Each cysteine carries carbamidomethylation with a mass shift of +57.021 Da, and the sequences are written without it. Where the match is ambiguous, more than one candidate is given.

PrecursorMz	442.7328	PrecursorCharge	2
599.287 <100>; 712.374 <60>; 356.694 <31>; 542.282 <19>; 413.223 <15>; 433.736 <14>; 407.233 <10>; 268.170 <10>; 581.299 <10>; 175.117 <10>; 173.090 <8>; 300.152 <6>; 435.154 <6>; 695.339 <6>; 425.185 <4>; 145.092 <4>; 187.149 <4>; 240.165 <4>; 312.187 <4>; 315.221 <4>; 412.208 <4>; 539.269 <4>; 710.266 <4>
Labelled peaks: y1 +R = 175.117; y3 +TH = 413.223; y5 +GE = 599.287; y5++ = 300.152; y6 +L = 712.374; y6++ = 356.694; b2 +AT = 173.090; y6-NH3 = 695.339; b3-H2O = 268.170; prec-H2O++ = 433.736
Shortlist:
#1 ATLGETHR (prob. 0.98)
PTMs: none; Molecular formula: C36H61N13O13; Calculated monoisotopic mass: 883.4512 Da; Error: -0.1 ppm; Share of listed intensity explained: 76%; Cleavages seen: 4 of 7; Precursor neutral mass: 883.451 Da; Residues the ladder does not order: A1-T2, G4-E5, T6-H7

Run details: Sample: Mus musculus. Protease used: trypsin. Measurements were performed with TripleTOF 5600 as the instrument.